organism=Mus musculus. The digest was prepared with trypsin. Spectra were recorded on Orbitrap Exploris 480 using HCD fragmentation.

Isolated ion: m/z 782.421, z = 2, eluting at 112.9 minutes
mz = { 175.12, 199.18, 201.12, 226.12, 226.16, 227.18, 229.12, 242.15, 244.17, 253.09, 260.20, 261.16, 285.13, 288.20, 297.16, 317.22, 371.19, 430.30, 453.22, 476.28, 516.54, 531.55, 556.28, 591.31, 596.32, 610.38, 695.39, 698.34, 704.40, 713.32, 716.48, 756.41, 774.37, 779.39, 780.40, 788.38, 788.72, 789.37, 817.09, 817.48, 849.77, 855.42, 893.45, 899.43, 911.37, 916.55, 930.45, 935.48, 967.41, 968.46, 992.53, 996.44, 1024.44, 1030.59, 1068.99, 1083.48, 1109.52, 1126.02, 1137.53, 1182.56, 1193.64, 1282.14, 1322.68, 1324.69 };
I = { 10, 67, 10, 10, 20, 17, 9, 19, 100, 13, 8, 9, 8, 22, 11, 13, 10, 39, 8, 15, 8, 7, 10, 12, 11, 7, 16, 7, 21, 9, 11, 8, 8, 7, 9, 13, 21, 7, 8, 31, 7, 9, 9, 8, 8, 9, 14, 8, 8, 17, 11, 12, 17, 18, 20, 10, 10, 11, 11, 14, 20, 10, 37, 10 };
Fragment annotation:
mz,ion
175.12,y1 +R
476.28,y4 +TLS
591.31,y5 +D
704.40,y6 +L
817.48,y7 +L
916.55,y8 +V
1030.59,y9 +N
1193.64,y10 +Y
1322.68,y11 +E
242.15,b2 +IQ
371.19,b3 +E
Best hit: IQEYNVLLDTLSR
ID confidence: very strong, 99%
PTMs: none; Formula: C69H114N18O23; Calculated monoisotopic mass: 1562.8304 Da; Share of listed intensity explained: 21%; Cleavages seen: 9 of 12; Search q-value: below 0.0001; Residues the ladder does not order: I1-Q2, T10-S12